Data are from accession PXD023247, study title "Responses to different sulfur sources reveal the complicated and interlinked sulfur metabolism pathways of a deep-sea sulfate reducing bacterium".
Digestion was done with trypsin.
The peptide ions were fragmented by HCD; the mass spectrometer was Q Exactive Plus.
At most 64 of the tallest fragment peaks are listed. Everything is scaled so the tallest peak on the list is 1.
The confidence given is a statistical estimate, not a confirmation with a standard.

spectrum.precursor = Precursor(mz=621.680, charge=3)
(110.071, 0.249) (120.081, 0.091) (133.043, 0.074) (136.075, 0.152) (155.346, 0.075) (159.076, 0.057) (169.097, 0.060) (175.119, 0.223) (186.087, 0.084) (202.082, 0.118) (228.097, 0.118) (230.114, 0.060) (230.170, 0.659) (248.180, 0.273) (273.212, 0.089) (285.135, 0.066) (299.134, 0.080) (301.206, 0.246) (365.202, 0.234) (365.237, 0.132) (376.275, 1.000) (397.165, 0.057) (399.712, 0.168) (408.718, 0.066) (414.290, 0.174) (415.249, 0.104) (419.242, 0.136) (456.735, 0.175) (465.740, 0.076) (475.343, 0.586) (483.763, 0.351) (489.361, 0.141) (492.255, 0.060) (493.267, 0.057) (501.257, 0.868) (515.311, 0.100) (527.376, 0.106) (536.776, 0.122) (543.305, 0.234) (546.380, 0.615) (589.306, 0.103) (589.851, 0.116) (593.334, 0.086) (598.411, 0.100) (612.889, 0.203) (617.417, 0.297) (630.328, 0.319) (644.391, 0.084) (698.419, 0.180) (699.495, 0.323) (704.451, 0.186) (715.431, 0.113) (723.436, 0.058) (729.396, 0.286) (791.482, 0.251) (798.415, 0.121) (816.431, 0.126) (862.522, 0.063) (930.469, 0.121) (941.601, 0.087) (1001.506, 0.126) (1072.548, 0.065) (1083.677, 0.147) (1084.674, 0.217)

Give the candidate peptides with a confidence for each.
[TMT6plex]-DVGEVSNAASSAAVK[TMT6plex], 99%

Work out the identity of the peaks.
int AAS 230.11 | cleaved tag 230.17 | y1 376.28 | y2 475.34 | y3 546.38 | y4 617.42 | b4 630.33 | y5 704.45 | b5 729.40 | y6 791.48 | b6-18 798.42 | b6 816.43 | y7 862.52 | b7 930.47 | b8 1001.51 | b9 1072.55

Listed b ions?
b4, b5, b6, b7, b8 and b9.